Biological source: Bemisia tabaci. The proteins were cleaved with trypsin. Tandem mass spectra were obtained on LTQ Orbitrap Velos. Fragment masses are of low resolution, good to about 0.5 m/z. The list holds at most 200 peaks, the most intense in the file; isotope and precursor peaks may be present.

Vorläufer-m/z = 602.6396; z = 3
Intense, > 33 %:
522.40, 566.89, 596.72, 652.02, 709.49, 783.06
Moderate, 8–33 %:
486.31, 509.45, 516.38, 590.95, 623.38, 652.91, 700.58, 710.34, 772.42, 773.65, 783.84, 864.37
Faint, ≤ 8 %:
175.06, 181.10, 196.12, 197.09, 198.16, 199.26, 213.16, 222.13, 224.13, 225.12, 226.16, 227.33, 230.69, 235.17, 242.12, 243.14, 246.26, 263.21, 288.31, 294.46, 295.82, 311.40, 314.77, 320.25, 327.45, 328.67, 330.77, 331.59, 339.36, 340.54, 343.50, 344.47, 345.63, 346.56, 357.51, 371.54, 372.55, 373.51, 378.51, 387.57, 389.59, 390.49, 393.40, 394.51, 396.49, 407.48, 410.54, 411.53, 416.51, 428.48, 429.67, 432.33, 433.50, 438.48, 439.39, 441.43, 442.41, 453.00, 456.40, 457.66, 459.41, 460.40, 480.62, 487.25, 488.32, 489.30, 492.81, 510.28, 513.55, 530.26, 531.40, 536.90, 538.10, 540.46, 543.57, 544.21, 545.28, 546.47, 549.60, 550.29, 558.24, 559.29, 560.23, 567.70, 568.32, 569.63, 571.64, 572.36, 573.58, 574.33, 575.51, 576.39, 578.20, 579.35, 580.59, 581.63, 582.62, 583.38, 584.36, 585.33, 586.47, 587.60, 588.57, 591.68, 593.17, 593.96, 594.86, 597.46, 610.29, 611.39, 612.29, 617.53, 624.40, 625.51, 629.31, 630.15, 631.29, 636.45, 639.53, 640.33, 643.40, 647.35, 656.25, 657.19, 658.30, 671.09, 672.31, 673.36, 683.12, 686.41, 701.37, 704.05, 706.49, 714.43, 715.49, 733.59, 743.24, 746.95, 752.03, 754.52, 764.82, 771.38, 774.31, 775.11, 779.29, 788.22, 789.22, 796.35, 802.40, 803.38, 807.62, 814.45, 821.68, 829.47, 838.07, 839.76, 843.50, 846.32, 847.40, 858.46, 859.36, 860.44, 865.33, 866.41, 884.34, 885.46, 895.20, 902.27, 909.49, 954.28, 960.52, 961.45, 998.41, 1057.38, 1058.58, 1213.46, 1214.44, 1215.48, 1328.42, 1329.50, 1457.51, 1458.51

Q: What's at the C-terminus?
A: R, that is, arginine.

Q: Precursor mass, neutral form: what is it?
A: It is 1804.897 Da, since (m/z − 1.00728) × 3 gives that value.

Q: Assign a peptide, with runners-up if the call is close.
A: {"QLFDGIDLITDDERR": 0.99}

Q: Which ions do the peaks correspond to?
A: 230.69: y3++ | 288.31: y4++ | 345.63: y5++ | 453.00: y7++ | 509.45: y8++ | 566.89: y9++ | 623.38: y10++ | 652.02: y11++ | 709.49: y12++ | 783.06: y13++ | 522.40: y13+++ | 700.58: y12-H2O++ | 516.38: y13-H2O+++ | 224.13: b2-H2O+ | 486.31: b4-H2O+ | 544.21: b5-NH3+ | 771.38: b7-H2O+ | 772.42: b7-NH3+ | 596.72: prec-H2O+++ | 545.28: b5-NH3+ isotope

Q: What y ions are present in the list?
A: y3, y4, y5, y7, y8, y9, y10, y11, y12 and y13.